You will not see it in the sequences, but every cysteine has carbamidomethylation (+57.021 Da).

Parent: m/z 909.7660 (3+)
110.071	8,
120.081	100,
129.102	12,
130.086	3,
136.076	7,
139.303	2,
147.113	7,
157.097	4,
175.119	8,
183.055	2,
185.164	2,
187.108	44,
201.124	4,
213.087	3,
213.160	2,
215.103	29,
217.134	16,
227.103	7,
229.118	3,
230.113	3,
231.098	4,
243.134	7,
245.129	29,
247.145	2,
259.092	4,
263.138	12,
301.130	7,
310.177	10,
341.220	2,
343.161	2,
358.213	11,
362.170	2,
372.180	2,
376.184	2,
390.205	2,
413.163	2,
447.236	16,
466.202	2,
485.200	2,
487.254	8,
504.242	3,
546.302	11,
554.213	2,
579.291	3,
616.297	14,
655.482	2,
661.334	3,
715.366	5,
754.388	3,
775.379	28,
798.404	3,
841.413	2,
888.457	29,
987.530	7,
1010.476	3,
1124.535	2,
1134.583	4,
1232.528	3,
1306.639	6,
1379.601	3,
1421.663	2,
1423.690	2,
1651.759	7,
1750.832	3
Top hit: DVFPFLEEVTEDGDFVINDVHYK
Est. probability: 99%
Mods: none
Formula: C126H179N27O41
Calculated monoisotopic mass: 2726.2752 Da
Cleavages seen: 15 of 22
Residues the ladder does not order: D1-V2, P4-E8, T10-E11, G13-D14
What each peak is: 110.071 is Imm-H, 120.081 is Imm-F, 129.102 is y1-H2O, 130.086 is y1-NH3, 136.076 is Imm-Y, 147.113 is y1, 185.164 is internal VI-CO, 187.108 is a2, 201.124 is internal VT, 213.087 is internal TE-H2O, 213.160 is internal VI, 215.103 is b2, 217.134 is internal FP-CO, 229.118 is internal EV, 231.098 is internal TE, 243.134 is internal LE, 245.129 is internal FP, 247.145 is internal VF, 259.092 is internal EE, 301.130 is internal HY, 310.177 is y2, 343.161 is internal IND, 358.213 is internal PFL, 362.170 is b3, 372.180 is internal LEE, 390.205 is internal FLE, 447.236 is y3, 466.202 is internal NDVH, 487.254 is internal PFLE, 546.302 is y4, 616.297 is internal PFLEE, 661.334 is y5, 715.366 is internal PFLEEV, 775.379 is y6, 888.457 is y7, 987.530 is y8, 1134.583 is y9, 1306.639 is b11, 1421.663 is b12, 1651.759 is y14, 1750.832 is y15

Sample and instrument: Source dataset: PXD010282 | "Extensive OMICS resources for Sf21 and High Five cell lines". Species in the dataset: Spodoptera frugiperda and Trichoplusia ni. The sample: strain: Sf21; material: cells; extract: tryptic peptides, high pH reversed-phase prefractionated; method: MaxQuant Andromeda peak list, HCD FTMS. The proteins had been digested by trypsin. Where isotope peaks gave a fragment's charge, it was converted to its singly charged m/z.